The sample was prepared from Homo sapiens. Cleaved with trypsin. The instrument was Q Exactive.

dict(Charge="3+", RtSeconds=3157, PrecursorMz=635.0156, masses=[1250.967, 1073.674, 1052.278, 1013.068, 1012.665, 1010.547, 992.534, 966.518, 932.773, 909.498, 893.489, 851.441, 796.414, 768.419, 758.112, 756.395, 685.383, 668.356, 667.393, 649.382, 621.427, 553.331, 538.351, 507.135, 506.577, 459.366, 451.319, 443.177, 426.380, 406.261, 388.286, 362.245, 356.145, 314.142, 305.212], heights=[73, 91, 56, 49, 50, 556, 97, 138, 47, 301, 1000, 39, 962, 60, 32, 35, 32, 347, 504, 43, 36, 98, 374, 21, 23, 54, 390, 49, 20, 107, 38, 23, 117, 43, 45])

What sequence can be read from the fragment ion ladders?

The precursor ion (m/z 635.0156, charge 3+) has a neutral mass of 1902.025 Da.

y fragments, read from the C-terminus, starting with one water and one proton (19.018):
y1 451.319: +432.301 = K(+304.21)
y2 538.351: +87.032 = S
y3 667.393: +129.042 = E
y5 893.489: +226.096 = maybe E + P; order not shown
Interval from the last y ion to the full peptide (MH+): 1009.54 = a stretch of undetermined residues

b ions read from the N-terminal end; the starting point is a proton (1.007):
b1 406.261: +405.254 = T with the terminal +304.21
b2 553.331: +147.070 = F
b3 668.356: +115.025 = D
b4 796.414: +128.058 = Q
b5 909.498: +113.084 = L/I
b6 1010.547: +101.049 = T

Putting the steps together: (+304.21)-TFDQLT[gap 226.096]ESK(+304.21). This is not a full sequence. Any L could be I.

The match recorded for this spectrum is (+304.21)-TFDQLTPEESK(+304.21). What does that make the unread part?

PE weighs 226.095, for the gap of 226.096.
Its calculated mass is 1902.023 Da, and the precursor gives 1902.025.

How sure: almost certain
Labelled peaks:
ion	m/z
y1	451.319
y2	538.351
y3	667.393
y5	893.489
b1	406.261
b2	553.331
b3	668.356
b4	796.414
b5	909.498
b6	1010.547
y3-H2O	649.382
b6-H2O	992.534
a4	768.419
int(PEE)	356.145
int(PEES)	443.177
whole tag	305.212